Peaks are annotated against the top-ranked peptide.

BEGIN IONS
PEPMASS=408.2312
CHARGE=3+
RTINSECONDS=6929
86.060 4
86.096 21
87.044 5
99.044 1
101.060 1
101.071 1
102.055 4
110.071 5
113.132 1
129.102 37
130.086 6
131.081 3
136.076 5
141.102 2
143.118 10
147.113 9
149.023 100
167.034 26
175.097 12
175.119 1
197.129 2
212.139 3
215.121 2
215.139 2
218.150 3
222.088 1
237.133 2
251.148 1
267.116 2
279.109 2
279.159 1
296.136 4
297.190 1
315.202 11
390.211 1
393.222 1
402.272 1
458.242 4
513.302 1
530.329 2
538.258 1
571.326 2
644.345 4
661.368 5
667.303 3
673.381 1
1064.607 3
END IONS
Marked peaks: y1 at 147.11, y2 at 218.15, y3 at 315.20, y9 at 1064.61, b2 at 296.14, b4 at 538.26, b5 at 667.30, y1-H2O at 129.10, y1-NH3 at 130.09, y3-H2O at 297.19, a1 at 131.08, L/I immonium at 86.10, E immonium at 102.06, H immonium at 110.07
Proposed peptide: (+57.02)-THLEELKPAK, probability 55%; or TH(+57.02)LEELKPAK, probability 35%

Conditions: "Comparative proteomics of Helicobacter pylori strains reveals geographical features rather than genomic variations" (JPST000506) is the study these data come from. Conditions of this sample: organism: Helicobacter pylori. The protein sample was treated with trypsin for digestion.